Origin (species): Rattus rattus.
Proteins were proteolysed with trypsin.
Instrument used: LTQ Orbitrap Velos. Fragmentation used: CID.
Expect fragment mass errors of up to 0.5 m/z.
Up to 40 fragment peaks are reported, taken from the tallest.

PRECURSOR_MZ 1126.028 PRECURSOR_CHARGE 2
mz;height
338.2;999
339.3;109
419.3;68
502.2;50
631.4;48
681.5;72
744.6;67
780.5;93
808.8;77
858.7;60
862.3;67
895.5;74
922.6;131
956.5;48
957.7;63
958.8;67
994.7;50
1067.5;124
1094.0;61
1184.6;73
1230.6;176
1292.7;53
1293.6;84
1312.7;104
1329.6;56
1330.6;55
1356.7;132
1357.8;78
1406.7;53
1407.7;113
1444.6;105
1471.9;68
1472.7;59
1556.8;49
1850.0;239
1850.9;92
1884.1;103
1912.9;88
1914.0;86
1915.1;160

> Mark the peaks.
338.2 y2; 1230.6 y10; 1356.7 b9; 922.6 b5; 1067.5 y9; 1312.7 y11-NH3; 780.5 y6; 1914.0 b14; 1357.8 b9 13C; 895.5 y7; 1184.6 b7; 681.5 y5; 419.3 b1; 1471.9 b10; 1329.6 y11; 1330.6 y11 13C; 1556.8 y13

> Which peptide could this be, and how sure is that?
(itraq8)-NM(ox)ELNVYGDDVEVDYR, 99%

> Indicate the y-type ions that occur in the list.
y2, y5, y6, y7, y9, y10, y11 and y13.

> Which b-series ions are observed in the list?
b1, b5, b7, b9, b10 and b14.